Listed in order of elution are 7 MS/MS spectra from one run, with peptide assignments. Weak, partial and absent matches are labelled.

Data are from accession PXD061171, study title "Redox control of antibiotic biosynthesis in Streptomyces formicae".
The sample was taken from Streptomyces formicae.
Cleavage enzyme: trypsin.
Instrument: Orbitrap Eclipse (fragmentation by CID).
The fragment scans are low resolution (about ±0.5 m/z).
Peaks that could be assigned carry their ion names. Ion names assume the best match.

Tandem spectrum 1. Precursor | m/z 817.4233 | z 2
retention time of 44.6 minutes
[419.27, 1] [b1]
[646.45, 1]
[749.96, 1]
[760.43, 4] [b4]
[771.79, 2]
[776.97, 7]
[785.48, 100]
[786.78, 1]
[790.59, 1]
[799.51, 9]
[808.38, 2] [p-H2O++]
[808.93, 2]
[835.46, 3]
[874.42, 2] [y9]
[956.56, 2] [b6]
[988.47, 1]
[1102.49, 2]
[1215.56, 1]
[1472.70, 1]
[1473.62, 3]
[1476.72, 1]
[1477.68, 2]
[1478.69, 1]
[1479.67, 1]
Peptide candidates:
1) (tmtpro)-NINNPVGM(ox)GGGQR	90%
Taxon: Streptomyces formicae | Residues whose order the peaks leave open: I2-N4, P5-V6, G7-R13

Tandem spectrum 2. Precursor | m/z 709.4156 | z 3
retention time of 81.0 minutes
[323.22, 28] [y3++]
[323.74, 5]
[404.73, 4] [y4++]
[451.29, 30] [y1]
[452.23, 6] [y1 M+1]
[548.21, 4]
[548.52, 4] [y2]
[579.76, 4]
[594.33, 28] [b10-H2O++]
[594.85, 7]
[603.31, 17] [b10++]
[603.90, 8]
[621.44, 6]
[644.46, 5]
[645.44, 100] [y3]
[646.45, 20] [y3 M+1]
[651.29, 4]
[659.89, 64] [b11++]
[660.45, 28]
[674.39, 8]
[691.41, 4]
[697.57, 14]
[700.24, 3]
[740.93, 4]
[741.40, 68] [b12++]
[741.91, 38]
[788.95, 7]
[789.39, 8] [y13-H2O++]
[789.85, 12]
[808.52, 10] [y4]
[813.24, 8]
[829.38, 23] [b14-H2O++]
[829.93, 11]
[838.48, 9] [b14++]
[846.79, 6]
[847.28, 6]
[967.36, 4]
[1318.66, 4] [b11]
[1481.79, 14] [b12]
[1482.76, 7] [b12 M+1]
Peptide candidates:
1) (tmtpro)-ILSGGVDSTALYPPK(tmtpro)	90%
Taxon: Streptomyces formicae | Residues whose order the peaks leave open: I1-A10

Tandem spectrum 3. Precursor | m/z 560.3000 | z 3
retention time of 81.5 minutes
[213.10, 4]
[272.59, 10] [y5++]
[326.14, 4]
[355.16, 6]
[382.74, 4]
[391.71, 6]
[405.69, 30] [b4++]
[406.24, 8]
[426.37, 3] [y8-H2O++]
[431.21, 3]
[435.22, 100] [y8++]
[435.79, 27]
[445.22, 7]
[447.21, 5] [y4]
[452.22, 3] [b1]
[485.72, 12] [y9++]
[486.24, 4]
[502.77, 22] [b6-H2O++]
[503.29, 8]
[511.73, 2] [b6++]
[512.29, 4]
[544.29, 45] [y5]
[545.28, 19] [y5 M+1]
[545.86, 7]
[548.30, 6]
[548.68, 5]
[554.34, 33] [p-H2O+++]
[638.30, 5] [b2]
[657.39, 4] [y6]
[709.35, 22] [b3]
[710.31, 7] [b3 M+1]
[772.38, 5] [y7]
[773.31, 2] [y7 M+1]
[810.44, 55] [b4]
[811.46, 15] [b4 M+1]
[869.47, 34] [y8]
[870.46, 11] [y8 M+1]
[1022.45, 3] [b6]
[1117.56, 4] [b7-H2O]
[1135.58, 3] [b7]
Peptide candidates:
1) (tmtpro)-FWATPDLPGSQR	99%
Taxon: Streptomyces formicae | Residues whose order the peaks leave open: G9-R12

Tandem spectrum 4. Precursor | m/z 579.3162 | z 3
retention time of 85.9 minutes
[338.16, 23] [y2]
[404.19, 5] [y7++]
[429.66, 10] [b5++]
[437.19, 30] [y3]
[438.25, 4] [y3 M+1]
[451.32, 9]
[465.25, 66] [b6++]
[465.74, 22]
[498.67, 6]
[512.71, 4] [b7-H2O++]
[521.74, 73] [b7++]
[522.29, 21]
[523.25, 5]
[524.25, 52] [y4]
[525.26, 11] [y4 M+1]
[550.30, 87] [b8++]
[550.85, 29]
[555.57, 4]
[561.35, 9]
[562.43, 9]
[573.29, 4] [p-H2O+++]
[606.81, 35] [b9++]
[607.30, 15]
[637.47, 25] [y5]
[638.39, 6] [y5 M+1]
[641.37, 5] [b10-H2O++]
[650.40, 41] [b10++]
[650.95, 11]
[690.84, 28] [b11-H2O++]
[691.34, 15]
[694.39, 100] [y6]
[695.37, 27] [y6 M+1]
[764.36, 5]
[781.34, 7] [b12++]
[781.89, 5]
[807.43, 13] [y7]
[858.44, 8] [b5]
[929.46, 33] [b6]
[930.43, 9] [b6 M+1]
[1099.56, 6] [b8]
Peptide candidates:
1) (tmtpro)-AFYGDALGLSVYR	99%
Taxon: Streptomyces formicae | Residues whose order the peaks leave open: A1-D5

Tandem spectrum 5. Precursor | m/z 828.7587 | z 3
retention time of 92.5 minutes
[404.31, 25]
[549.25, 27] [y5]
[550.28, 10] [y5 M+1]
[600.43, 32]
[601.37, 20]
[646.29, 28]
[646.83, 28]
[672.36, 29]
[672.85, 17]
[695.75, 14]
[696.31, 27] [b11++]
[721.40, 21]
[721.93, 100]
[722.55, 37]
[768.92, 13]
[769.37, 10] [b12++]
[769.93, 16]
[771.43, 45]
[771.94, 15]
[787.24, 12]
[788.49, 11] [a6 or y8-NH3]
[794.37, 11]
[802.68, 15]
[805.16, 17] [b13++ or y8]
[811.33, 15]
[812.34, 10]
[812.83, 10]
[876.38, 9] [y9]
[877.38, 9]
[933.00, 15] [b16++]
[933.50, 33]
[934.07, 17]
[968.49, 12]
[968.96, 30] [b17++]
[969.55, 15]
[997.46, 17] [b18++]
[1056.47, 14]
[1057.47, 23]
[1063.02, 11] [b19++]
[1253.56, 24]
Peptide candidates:
1) (tmtpro)-QSGPAAYAQLVFAANAAGMDAR	60%

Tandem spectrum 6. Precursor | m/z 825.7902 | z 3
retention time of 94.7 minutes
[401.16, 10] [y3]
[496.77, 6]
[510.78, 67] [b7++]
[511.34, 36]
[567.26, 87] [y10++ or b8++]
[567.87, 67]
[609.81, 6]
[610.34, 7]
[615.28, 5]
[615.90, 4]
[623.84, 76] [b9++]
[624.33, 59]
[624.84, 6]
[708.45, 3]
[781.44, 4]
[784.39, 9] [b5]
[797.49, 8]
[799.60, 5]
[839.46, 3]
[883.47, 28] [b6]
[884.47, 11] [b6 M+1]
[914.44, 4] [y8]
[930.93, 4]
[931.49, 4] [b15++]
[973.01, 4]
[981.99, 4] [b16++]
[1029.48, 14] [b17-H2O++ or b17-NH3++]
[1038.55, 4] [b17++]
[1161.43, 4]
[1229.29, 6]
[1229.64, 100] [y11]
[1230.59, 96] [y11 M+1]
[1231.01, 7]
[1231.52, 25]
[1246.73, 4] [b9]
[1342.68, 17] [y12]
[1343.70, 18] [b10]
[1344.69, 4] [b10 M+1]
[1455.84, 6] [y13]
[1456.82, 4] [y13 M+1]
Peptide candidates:
1) (tmtpro)-AGTSYVHLLPAFDIATIPER	99%
Taxon: Streptomyces formicae | Residues whose order the peaks leave open: A1-Y5, A11-F12, D13-A15, P18-R20

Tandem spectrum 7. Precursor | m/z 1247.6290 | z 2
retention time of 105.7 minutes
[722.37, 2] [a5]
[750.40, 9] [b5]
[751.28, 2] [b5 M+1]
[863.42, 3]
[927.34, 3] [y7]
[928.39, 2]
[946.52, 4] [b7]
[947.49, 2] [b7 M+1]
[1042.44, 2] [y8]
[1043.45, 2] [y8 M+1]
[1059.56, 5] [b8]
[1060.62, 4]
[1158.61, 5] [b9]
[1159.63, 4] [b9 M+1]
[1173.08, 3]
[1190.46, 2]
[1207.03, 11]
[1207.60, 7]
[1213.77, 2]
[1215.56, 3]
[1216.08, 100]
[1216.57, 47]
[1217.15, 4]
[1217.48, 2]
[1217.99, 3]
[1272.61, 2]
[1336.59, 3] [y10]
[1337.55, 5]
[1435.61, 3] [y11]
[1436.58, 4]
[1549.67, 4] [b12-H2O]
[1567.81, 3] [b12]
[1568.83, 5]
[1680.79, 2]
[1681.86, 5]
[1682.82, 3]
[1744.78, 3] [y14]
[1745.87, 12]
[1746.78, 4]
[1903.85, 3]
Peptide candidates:
1) (tmtpro)-ASEGTPVIVFFDEM(ox)ESLFR	90%
Taxon: Streptomyces formicae | Residues whose order the peaks leave open: A1-T5, P6-V7, E13-R19